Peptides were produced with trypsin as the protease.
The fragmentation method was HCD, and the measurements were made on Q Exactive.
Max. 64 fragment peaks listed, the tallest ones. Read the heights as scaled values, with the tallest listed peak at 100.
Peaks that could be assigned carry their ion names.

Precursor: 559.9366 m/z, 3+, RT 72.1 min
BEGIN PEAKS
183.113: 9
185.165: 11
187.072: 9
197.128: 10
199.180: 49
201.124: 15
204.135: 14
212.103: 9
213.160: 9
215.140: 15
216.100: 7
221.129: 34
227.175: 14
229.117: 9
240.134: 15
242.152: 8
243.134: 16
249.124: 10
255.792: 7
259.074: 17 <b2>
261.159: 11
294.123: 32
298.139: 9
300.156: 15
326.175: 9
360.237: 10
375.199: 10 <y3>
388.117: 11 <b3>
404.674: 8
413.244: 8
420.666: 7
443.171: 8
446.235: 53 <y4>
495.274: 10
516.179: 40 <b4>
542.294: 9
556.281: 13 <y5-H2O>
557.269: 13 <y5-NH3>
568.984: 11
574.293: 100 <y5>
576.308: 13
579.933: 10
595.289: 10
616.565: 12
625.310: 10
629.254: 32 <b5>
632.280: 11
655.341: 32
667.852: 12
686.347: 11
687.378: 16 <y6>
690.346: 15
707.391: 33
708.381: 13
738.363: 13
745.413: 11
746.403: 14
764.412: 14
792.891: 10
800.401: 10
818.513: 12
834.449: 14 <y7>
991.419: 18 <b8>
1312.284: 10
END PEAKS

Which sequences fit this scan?
(-17.03)-QM(+15.99)EQISQFLQAAER
Confidence in the match: 0.99
Competing matches: none